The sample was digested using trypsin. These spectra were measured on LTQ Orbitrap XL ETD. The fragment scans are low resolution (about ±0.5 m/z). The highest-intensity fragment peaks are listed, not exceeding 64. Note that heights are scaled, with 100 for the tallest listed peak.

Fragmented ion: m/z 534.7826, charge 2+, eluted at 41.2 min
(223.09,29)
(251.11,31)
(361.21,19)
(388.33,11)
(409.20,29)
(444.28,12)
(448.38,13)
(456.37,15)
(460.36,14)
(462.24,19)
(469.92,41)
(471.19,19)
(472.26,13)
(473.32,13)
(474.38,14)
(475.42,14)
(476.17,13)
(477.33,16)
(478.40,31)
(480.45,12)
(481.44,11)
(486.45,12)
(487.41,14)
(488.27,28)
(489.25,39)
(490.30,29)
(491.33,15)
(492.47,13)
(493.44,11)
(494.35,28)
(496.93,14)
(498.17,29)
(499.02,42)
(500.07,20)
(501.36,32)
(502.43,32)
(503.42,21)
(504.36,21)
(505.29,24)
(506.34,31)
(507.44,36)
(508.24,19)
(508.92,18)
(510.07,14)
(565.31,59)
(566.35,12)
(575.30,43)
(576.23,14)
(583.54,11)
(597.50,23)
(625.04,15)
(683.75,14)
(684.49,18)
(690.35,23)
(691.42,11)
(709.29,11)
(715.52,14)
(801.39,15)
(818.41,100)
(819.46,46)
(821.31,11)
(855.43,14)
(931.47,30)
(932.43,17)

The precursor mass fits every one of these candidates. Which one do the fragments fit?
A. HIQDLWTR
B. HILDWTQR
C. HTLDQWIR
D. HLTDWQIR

A - HIQDLWTR. b and y ions that find a matching peak: 7 for A, 3 for B, 2 for C and 3 for D.

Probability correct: 99%
Fragment assignments: 462.24 -> y3, 575.30 -> y4, 690.35 -> y5, 818.41 -> y6, 931.47 -> y7, 251.11 -> b2, 801.39 -> y6-NH3, 361.21 -> b3-H2O, 476.17 -> b4-H2O, 223.09 -> a2, 576.23 -> y4 iso1, 691.42 -> y5 iso1, 819.46 -> y6 iso1, 932.43 -> y7 iso1